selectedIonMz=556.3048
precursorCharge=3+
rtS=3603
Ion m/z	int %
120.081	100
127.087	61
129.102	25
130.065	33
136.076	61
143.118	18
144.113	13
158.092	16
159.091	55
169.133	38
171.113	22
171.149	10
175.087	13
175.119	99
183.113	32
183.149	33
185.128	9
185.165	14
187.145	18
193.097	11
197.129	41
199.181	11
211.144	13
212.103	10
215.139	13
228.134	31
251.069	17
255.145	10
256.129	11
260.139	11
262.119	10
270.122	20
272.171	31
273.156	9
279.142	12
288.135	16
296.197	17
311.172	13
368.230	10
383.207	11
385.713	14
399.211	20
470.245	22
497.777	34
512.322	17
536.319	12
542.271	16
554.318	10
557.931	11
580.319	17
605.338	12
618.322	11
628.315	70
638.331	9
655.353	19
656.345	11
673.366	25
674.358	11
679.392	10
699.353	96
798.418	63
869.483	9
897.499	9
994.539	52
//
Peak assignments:
143.12: int(VA-CO)
144.11: a1
158.09: y1-NH3
159.09: imm. W
169.13: int(PV-CO)
171.11: int(VA)
175.12: y1
183.15: int(LP-CO)
187.15: int(TL-CO)
197.13: int(PV)
211.14: int(LP)
215.14: int(TL)
255.15: b2-H2O
256.13: b2-NH3
260.14: int(TW-CO)
270.12: int(TW-H2O)
273.16: b2
279.14: y5 2+
288.14: int(TW)
296.20: int(PVV)
385.71: b6 2+
399.21: y3
470.25: y4
497.78: y10 2+
542.27: b4-H2O
554.32: y11 2+
628.32: y6
655.35: b5-H2O
656.35: b5-NH3
673.37: b5
699.35: y7
798.42: y8
869.48: b7
897.50: y9
994.54: y10
Best match: K(carb)TWTLPVVAASASHR
P(correct): 65%
Competing matches: (carb)-KTWTLPVVAASASHR, probability 20%; none of these, probability 15%
Localization is not certain.
From protein: Aminopeptidase (PTSG_02947, F2U3T3) | Protein positions: 498-512 | Organism: Salpingoeca rosetta

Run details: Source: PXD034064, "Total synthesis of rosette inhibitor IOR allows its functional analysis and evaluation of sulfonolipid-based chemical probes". The digest was prepared with trypsin.